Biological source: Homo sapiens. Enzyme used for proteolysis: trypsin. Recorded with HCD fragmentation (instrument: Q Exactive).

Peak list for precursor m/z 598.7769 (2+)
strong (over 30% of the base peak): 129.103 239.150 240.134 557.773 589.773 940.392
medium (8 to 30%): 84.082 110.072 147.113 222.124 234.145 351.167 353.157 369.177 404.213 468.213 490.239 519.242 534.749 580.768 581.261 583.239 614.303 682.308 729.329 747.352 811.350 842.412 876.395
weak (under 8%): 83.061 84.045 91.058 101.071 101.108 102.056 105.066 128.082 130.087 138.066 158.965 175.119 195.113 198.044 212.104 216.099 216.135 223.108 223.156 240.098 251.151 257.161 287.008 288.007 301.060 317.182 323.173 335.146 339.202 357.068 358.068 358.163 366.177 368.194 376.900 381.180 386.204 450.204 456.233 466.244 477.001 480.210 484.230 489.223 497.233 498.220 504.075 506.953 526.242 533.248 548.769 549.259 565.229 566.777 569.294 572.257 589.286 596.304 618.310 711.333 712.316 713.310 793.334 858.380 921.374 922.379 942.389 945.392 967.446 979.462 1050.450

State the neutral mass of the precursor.
1195.539 Da. Working: subtract the proton mass 1.00728 from the m/z, then multiply by 2.

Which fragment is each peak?
589.77 is precursor-H2O++, 129.10 is y(1)-H2O+, 240.13 is b(2)-NH3+, 239.15 is b(2)-H2O+, 940.39 is y(8)+, 583.24 is y(5)+, 468.21 is y(4)+, 876.40 is y(8)-CH4SO+, 811.35 is y(7)+, 84.08 is immonium K-NH3, 682.31 is y(6)+, 369.18 is b(3)-NH3+, 534.75 is y(9)++, 147.11 is y(1)+, 234.15 is y(2)+, 404.21 is y(4)-CH4SO+, 519.24 is y(5)-CH4SO+, 747.35 is y(7)-CH4SO+, 712.32 is b(6)-NH3+, 922.38 is y(8)-H2O+, 711.33 is b(6)-H2O+, 498.22 is b(4)-NH3+, 386.20 is b(3)+, 130.09 is y(1)-NH3+, 618.31 is y(6)-CH4SO+, 216.14 is y(2)-H2O+, 793.33 is y(7)-H2O+, 381.18 is y(3)+, 497.23 is b(4)-H2O+, 566.78 is precursor-CH4SO++, 565.23 is y(5)-H2O+, 101.07 is a(1)+, 84.05 is immonium E-H2O, 257.16 is b(2)+, 317.18 is y(3)-CH4SO+, 596.30 is b(5)-H2O+, 358.16 is int EEV, 101.11 is immonium K, 368.19 is b(3)-H2O+, 450.20 is y(4)-H2O+, 945.39 is b(8)-H2O+, 1050.45 is b(9)+, 102.06 is immonium E

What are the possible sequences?
  QKEEVDSM[+15.9949]SK [very strong]

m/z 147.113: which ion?
m/z 147.113, ion y(1)+, the last residue (K), charge 1+.